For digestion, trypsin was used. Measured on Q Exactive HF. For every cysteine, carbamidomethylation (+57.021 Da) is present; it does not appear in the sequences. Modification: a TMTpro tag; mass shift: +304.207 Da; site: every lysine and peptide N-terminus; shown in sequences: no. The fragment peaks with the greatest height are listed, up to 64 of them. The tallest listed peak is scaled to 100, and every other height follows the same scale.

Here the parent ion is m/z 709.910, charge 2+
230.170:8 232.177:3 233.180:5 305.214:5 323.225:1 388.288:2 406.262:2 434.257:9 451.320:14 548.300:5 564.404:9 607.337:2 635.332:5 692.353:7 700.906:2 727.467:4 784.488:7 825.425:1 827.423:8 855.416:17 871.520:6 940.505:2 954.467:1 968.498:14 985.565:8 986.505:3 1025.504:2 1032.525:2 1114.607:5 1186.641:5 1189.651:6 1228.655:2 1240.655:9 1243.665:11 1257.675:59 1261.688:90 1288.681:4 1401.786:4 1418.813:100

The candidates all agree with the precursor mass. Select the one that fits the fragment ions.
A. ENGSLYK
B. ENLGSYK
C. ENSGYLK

Option C. Count the b and y ions that match: 8 for A, 6 for B and 12 for C.

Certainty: confident
Labelled peaks:
451.320  y_1
564.404  y_2
727.467  y_3
784.488  y_4
871.520  y_5
985.565  y_6
434.257  b_1
548.300  b_2
635.332  b_3
692.353  b_4
855.416  b_5
968.498  b_6
406.262  a_1
607.337  a_3
827.423  a_5
940.505  a_6
700.906  precursor-H2O^2+
1418.813  precursor
305.214  tag ion